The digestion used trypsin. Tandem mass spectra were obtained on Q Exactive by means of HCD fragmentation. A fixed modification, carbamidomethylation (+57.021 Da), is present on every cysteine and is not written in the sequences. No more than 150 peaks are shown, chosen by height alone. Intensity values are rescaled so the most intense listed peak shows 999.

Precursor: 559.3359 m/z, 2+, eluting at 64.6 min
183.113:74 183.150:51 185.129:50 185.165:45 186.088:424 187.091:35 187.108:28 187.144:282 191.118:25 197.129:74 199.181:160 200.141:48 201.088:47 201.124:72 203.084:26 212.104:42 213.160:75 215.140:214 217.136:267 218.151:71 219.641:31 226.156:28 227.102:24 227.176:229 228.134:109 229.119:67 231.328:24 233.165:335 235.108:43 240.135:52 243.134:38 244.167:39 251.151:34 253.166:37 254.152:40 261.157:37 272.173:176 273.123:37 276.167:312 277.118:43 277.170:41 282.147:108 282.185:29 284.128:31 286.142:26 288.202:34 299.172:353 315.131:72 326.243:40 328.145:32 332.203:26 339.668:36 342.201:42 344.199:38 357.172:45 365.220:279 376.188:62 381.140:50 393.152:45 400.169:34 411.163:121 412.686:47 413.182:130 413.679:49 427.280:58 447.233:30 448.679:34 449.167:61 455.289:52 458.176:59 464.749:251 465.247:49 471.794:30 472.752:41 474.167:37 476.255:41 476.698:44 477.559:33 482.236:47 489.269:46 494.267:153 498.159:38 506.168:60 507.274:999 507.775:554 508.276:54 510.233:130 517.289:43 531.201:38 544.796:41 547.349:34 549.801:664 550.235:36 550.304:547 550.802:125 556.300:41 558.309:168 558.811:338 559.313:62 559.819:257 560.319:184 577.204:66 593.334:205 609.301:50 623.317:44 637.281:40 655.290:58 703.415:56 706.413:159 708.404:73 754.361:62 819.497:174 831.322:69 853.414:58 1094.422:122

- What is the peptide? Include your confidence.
  NAILIVEFAK
Posterior probability: 99%
Other contenders: none in contention

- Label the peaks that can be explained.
  218.15: y(2); 365.22: y(3); 494.27: y(4); 593.33: y(5); 706.41: y(6); 819.50: y(7); 186.09: b(2); 299.17: b(3); 200.14: y(2)-H2O; 201.12: y(2)-NH3; 476.26: y(4)-H2O; 282.15: b(3)-NH3; 326.24: int LIV; 342.20: int IVE; 376.19: int VEF; 455.29: int LIVE; 489.27: int IVEF; 187.09: b(2) isotope